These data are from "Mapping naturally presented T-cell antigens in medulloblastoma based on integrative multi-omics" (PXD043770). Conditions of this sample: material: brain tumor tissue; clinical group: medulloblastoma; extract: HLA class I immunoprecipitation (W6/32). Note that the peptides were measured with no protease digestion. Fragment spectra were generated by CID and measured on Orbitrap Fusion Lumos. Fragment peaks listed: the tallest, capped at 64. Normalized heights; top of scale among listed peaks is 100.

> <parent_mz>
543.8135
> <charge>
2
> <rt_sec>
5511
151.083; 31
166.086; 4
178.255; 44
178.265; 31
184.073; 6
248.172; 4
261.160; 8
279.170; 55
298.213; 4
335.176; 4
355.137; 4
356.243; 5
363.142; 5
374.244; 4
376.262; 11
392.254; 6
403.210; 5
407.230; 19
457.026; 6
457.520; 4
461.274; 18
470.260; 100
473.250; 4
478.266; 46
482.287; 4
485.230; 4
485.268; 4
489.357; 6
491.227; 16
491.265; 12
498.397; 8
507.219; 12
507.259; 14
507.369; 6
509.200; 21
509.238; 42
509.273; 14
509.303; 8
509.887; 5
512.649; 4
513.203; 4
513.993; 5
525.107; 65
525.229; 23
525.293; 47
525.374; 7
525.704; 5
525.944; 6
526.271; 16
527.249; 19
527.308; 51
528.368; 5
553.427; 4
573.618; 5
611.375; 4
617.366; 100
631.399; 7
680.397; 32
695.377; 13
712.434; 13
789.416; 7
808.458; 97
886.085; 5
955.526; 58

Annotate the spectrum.
279.170,y(2) +FL
392.254,y(3) +I
617.366,y(5) +PQ
789.416,y(7) +GD
298.213,b(3) +AIL
470.260,b(5) +GD
695.377,b(7) +PQ
808.458,b(8) +I
955.526,b(9) +F
261.160,y(2)-H2O
374.244,y(3)-H2O

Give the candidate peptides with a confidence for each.
AILGDPQIFL
Conf.: 0.99

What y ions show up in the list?
y2, y3, y5 and y7.

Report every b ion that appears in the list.
b3, b5, b7, b8 and b9.